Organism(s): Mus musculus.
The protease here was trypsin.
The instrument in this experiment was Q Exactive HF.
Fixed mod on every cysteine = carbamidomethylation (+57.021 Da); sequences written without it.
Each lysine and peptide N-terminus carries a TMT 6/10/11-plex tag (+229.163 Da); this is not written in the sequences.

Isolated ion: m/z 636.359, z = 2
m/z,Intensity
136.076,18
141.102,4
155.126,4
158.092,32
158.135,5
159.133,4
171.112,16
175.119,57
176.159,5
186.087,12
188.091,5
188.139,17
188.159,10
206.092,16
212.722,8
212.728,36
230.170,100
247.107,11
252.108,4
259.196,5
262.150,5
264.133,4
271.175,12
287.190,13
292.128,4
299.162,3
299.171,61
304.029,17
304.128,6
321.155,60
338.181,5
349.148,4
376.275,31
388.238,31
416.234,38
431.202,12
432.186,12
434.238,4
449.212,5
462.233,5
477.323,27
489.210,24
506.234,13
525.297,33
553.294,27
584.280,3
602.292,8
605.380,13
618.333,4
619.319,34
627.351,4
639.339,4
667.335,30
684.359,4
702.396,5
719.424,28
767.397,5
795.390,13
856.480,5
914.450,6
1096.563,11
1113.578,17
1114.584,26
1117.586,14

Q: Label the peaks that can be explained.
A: 230.170 whole tag, 259.196 a1+, 287.190 b1+, 376.275 y1+, 388.238 a2+, 416.234 b2+, 477.323 y2+, 525.297 a3+, 553.294 b3+, 605.380 y3+, 627.351 precursor-H2O++, 639.339 a4+, 667.335 b4+, 702.396 y4-NH3+, 719.424 y4+, 767.397 a5+, 795.390 b5+, 856.480 y5+

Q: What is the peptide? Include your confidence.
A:
#1 GEHNQTK: 99%

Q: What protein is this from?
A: LIM domain and actin-binding protein 1 (Lima1, Q9ERG0), residues 204 to 210.

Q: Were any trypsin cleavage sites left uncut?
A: None were missed.